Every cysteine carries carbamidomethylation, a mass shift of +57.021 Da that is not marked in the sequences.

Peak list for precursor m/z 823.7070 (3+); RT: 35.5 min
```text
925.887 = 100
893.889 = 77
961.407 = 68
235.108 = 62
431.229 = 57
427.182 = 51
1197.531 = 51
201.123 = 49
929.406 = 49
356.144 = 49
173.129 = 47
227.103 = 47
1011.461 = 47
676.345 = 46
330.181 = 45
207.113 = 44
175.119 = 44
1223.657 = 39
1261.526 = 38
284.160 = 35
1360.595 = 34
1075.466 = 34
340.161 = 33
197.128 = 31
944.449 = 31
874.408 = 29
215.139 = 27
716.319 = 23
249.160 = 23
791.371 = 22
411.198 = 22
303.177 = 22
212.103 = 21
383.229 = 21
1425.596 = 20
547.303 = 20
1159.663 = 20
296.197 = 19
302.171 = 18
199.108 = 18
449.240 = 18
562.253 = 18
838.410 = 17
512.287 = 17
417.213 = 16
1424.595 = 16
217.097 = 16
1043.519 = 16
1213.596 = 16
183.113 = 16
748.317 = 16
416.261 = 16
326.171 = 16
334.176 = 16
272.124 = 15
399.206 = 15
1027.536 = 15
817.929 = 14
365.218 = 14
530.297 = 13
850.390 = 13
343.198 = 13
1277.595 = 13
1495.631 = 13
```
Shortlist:
1) FSITVAPEEAYGEHM[Oxidation]DEMIQR (0.99)
PTMs: oxidation on M15
Matched intensity: 63%
Bond coverage: 14 of 20
Protein: Peptidyl-prolyl cis-trans isomerase (slyD, B6EPN3)
Residues: 58-78
Precursor neutral mass: 2468.099 Da
Order not fixed by the main ion series: F1-S2, I3-T4, P7-E9, G12-E13, H14-M15
Labelled peaks: y15++ = 925.887, y15-CH4SO++ = 893.889, y16++ = 961.407, b2+ = 235.108, b4-H2O+ = 431.229, int APEE = 427.182, y10-CH4SO+ = 1197.531, y16-CH4SO++ = 929.406, int PEE = 356.144, y8-CH4SO+ = 1011.461, y5+ = 676.345, b3-H2O+ = 330.181, a2+ = 207.113, y1+ = 175.119, y10+ = 1261.526, int SIT-H2O = 284.160, y11-CH4SO+ = 1360.595, y8+ = 1075.466, y7-CH4SO+ = 874.408, y12-CH4SO++ = 716.319, y6+ = 791.371, y2+ = 303.177, y11+ isotope = 1425.596, y4+ = 547.303, int SIT = 302.171, b4+ = 449.240, y11+ = 1424.595, b2-H2O+ = 217.097, y12++ = 748.317, y3+ = 416.261, b5-H2O+ = 530.297, y12+ = 1495.631

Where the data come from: Organism: Aliivibrio salmonicida LFI1238. The study tests whether the fish pathogen Aliivibrio salmonicida LFI1238 can degrade and use chitin despite gene decay in its chitinolytic pathway. Proteomics was done on cultures grown on beta-chitin as the sole carbon source, split into supernatant, cell pellet and substrate-bound fractions, to detect the chitinase and lytic polysaccharide monooxygenases. Sample details: strain: LFI1238; medium: minimal medium with 1% beta-chitin as sole carbon source; time: mid-exponential phase. Protein cleavage by trypsin. The mass spectrometer used was Q Exactive, with HCD as the fragmentation method.